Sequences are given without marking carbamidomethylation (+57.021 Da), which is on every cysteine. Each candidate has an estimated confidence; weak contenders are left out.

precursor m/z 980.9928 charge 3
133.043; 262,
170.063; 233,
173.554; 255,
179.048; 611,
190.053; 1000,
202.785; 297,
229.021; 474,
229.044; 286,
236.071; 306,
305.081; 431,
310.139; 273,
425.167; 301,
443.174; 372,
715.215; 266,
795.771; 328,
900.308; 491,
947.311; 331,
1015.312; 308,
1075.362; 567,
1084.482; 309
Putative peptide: [Acetyl]-M[Oxidation]DPETCPCPSGGSCTCADSCKCEGC
Conf.: 90%
Other possibilities: nothing close
Mods: acetylation on the N-terminus and oxidation on M1
Elemental formula: C107H169N33O48S8
Calculated mass: 2939.9563 Da
Share of listed intensity explained: 56%
Backbone bonds with an ion: 7 of 24
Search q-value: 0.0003
Protein's organism: Homo sapiens
Observed mass: 2939.957 Da
Order not fixed by the main ion series: P3-C6, P7-A17, S19-E23
Annotated peaks:
- y1 +C, 179.048
- y2 +G, 236.071
- y7, 900.308
- y8 +D, 1015.312
- y19++, 1075.362
- b1 +[Acetyl]-M[Oxidation], 190.053
- b2 +D, 305.081
- internal DPET, 443.174
- C(cam) immonium, 133.043

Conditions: The sample was obtained from Homo sapiens. Sample details: material: frontal cortex; clinical group: Alzheimer's disease. Proteolytic enzyme: Lys-N. These are HCD spectra acquired on Orbitrap Eclipse.